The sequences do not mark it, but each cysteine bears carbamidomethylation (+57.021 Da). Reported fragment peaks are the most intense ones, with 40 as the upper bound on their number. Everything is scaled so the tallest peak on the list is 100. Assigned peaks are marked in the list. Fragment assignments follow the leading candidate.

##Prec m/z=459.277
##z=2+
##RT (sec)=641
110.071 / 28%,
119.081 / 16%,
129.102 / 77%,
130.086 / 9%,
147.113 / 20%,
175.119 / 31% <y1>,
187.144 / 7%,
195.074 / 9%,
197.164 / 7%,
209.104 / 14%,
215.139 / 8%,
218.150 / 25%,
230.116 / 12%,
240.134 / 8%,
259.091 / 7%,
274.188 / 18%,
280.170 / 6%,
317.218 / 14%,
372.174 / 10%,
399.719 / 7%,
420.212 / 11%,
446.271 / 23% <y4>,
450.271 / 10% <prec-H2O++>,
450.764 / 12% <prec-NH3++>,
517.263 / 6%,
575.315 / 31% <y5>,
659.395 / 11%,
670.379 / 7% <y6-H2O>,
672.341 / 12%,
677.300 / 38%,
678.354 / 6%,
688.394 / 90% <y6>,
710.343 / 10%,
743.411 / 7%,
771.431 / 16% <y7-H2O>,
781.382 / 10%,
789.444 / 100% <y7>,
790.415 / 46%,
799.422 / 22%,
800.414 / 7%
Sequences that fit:
1) KTLEAISR (prob. 99%)
Molecular formula: C39H72N12O13; Share of listed intensity explained: 40%; Backbone bonds with an ion: 5 of 7; From protein: Medium-chain acyl-CoA ligase ACSF2, mitochondrial (ACSF2, Q17QJ1); Species: Bos taurus; Measured neutral mass: 916.539 Da

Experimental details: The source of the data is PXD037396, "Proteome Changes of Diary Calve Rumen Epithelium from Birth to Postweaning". Material from Bos taurus was analysed. Sample details: strain: Holstein; material: rumen epithelium. The protease here was trypsin. MS instrument: Q Exactive HF | fragmentation: HCD.